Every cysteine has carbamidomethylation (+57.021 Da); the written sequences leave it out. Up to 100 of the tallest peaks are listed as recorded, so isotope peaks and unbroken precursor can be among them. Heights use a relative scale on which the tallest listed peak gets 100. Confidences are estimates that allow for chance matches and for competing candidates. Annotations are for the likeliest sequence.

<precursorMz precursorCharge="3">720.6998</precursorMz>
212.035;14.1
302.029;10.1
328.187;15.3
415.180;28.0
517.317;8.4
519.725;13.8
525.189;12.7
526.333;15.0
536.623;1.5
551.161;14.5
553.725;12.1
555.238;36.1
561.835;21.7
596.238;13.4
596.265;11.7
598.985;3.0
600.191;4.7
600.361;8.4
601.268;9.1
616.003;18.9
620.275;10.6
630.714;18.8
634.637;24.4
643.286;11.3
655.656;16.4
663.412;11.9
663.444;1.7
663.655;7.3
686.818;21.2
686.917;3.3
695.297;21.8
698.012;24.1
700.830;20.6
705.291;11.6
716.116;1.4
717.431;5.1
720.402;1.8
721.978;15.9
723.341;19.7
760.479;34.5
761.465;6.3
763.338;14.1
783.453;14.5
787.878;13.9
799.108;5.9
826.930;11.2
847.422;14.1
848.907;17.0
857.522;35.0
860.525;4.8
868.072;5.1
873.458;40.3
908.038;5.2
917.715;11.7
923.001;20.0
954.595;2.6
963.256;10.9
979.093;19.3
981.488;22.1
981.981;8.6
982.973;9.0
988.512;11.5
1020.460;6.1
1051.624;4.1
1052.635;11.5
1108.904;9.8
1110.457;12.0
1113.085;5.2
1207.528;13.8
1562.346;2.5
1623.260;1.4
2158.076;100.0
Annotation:
| m/z | ion |
|---|---|
| 663.41 | y6 |
| 760.48 | y7 +P |
| 857.52 | y8 +P |
| 954.60 | y9 +P |
| 1051.62 | y10 +P |
| 561.84 | y11++ +A |
| 873.46 | y16++ |
| 923.00 | y17++ +V |
| 415.18 | b4 |
| 643.29 | b6 +VE |
| 519.73 | b9++ +EEH |
| 555.24 | b10++ +A |
| 700.83 | b13++ +PPP |
| 328.19 | int. EVV |
| 525.19 | int. EEEH |
Candidate: DAEVVEEEHAPPPPPPPPKK, probability 0.90
Modified residues: none
Molecular formula: C98H150N24O31
Matched intensity: 30%
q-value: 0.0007
Protein: Uncharacterized protein (CHLRE_06g304350v5, A8IN92)
Organism: Chlamydomonas reinhardtii
Neutral mass: 2159.078 Da
Order taken from the database: D1-E3, V5-E6, E7-H9, P15-K20

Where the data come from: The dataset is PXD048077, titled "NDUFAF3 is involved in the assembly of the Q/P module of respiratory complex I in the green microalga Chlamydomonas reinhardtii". Biological source: Chlamydomonas reinhardtii. Sample details: material: purified mitochondria; extract: immunoprecipitation eluate. Enzymatic digestion was performed using trypsin. Note that the instrument was Q Exactive.